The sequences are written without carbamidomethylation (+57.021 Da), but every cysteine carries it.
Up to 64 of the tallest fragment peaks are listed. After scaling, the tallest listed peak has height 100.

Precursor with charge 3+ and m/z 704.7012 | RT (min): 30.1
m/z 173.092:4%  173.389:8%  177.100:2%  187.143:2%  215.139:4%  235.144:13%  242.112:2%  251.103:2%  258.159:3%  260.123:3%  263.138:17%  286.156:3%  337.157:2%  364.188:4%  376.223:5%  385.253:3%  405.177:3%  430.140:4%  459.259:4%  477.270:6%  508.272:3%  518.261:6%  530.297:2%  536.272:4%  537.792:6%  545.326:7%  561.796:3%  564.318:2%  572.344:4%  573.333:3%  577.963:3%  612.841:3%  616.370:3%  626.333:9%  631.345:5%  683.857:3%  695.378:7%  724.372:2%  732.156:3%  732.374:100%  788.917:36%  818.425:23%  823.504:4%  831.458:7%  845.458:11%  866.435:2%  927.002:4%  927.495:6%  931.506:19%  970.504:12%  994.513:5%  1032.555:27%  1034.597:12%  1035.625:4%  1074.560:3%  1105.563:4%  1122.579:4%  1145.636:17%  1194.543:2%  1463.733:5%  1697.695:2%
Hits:
#1 TASYLLPDGCPNPNKVIPR - 99%
Elemental formula: C93H150N26O28S; Theoretical neutral mass: 2111.0834 Da; Intensity explained: 51%; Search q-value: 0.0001; Protein: Peptidyl-prolyl cis-trans isomerase (cypB, A0A0D8FTG1); Residues the ladder does not order: T1-A2, G9-C10, P11-N12, P13-V16, I17-R19
Identified fragments: y13++ (732.374), y14++ (788.917), y9 (1034.597), y17++ (970.504), y15++ (845.458), y11++ (626.333), b5-H2O (518.261), int. SYLL (477.270), b6-H2O (631.345), y13 (1463.733), y16++ (927.002), b5 (536.272), y7 (823.504), b2 (173.092), int. PDGC (430.140), int. SYL (364.188), b3 (260.123), a5 (508.272), b4-H2O (405.177), y3 (385.253), y12++ (683.857), int. SY (251.103), b3-H2O (242.112)

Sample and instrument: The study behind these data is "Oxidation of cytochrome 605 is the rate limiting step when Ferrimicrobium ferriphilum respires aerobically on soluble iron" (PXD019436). Derived from Ferrimicrobium acidiphilum DSM 19497. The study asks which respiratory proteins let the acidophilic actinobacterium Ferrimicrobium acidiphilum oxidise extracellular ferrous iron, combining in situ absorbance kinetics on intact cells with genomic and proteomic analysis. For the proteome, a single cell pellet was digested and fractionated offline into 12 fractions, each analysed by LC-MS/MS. Sample conditions: run type: fraction series; strain: DSM 19497; material: cells; fraction: basic reverse phase fraction 10. The protease used was trypsin. Precursors were fragmented using HCD; instrument: Orbitrap Fusion.